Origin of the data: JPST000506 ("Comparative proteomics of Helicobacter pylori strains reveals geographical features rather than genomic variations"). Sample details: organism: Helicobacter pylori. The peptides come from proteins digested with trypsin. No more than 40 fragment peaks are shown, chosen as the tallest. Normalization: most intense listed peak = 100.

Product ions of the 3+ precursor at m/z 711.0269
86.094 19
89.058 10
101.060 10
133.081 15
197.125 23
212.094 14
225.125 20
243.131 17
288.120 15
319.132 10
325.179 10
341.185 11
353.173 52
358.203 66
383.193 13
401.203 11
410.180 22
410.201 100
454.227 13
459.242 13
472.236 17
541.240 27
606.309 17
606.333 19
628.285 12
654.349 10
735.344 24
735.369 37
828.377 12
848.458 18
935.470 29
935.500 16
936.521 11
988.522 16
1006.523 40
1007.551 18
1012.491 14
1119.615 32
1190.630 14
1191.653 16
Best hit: (pyro)-QIQGMSAELAIASLEFTPNK (0.99)
Modified residues: cyclisation to pyroglutamate on the N-terminus | Calculated monoisotopic mass: 2130.0667 Da | Error: -3.7 ppm | Matched intensity: 73% | Cleavages seen: 15 of 19 | Protein match: Large ribosomal subunit protein uL22 (rplV, A0A0B2E3S9) | Organism: Helicobacter pylori | Stretches of unproven order: Q1-I2, A7-E8, P18-K20
Annotated peaks:
- b4, 410.201
- y3, 358.203
- b3, 353.173
- y9, 1006.523
- y6, 735.369
- y10, 1119.615
- y8, 935.470
- b5, 541.240
- a2, 197.125
- b2, 225.125
- y5, 606.333
- imm(L/I), 86.094
- y7, 848.458
- internal EL, 243.131
- y9-H2O, 988.522
- internal SAE, 288.120
- b10, 1012.491
- y11, 1190.630
- y4, 459.242
- b8, 828.377
- b6, 628.285
- y3-NH3, 341.185
- internal SAEL, 401.203
- a3, 325.179